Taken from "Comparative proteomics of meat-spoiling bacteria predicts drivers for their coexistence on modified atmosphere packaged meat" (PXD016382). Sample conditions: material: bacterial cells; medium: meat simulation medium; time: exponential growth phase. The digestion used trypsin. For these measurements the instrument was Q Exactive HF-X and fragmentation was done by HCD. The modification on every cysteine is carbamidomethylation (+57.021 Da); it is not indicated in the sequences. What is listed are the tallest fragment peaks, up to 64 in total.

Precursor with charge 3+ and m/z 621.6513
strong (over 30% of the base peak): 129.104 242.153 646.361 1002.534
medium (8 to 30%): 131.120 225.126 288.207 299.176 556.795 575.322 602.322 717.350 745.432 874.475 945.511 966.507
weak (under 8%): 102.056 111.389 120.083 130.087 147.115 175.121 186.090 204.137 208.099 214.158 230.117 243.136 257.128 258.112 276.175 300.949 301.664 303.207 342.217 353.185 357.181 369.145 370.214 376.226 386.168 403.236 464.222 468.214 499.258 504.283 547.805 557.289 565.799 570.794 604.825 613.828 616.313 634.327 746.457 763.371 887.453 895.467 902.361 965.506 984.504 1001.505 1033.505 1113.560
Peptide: TKEQFEVNGIDPETQK, good
Elemental formula: C80H127N21O30
Mass error: +14.1 ppm
Share of listed intensity explained: 18%
Protein match: Class I SAM-dependent rRNA methyltransferase (RAK27_01130, A0AAW9JY28)
Protein positions: 255-270
Order not fixed by the main ion series: T1-F5, P12-E13, T14-Q15
Peak identities: y1 +K at 147.115; y3 +TQ at 376.226; y5 +PE at 602.322; y5^2+ at 301.664; y6 +D at 717.350; y8 +GI at 887.453; y9 +N at 1001.505; b5 at 634.327; b6 +E at 763.371; b9 +VNG at 1033.505; y1-H2O at 129.104; y1-NH3 at 130.087; b5-H2O at 616.313; immonium E at 102.056; immonium F at 120.083
Looks chimeric with: LQGAEVAATDLR (2+), giving y1 at 175.121; b2 at 242.153; y2 at 288.207; b3 at 299.176; b4 at 370.214; y3 at 403.236; b5 at 499.258; y4 at 504.283; y5 at 575.322; y6 at 646.361; y7 at 745.432; y8 at 874.475; y9 at 945.511; y10 at 1002.534